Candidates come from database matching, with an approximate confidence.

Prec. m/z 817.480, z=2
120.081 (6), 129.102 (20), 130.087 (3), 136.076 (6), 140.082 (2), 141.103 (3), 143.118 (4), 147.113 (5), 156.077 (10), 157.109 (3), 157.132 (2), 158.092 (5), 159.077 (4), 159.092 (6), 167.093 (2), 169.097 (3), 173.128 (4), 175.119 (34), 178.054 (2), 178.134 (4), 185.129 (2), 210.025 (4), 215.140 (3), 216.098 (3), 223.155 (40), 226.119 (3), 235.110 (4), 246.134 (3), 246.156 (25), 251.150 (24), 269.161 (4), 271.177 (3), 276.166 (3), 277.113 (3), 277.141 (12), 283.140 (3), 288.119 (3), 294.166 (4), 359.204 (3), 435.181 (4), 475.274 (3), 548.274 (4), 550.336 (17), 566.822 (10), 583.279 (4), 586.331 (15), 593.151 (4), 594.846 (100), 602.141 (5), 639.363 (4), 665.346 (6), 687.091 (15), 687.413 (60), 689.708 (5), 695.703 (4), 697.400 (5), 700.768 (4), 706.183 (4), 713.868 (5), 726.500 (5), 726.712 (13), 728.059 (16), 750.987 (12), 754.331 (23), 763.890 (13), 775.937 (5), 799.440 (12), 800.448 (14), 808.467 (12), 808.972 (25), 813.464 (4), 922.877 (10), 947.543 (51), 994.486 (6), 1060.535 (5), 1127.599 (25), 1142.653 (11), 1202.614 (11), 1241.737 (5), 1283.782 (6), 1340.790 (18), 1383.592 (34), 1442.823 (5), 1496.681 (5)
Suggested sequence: HRVVGAVIDQGLITR
Match confidence: 99%
PTMs: none | Theoretical neutral mass: 1632.9424 Da | Share of listed intensity explained: 29% | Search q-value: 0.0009 | Residues the ladder does not order: H1-R2, G5-D9, Q10-G11
Peak identities:
157.109 → y1-H2O
158.092 → y1-NH3
175.119 → y1
276.166 → y2
277.141 → b2-NH3
294.166 → b2
475.274 → b4-NH3
566.822 → b11 2+
687.413 → y6
808.467 → precursor-H2O 2+
808.972 → precursor-NH3 2+
947.543 → b9
1142.653 → y11
1241.737 → y12
1340.790 → y13
1442.823 → b14-NH3

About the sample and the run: The sample is from Homo sapiens. Conditions of this sample: strain: HEK293T; material: cells; treatment: paclitaxel (mitotic arrest); time: mitosis; medium: DMEM with 10% fetal bovine serum; extract: anti-FLAG immunoprecipitation, in-gel digest. The protein sample was treated with trypsin for digestion. Precursors were fragmented using HCD; instrument: Q Exactive HF.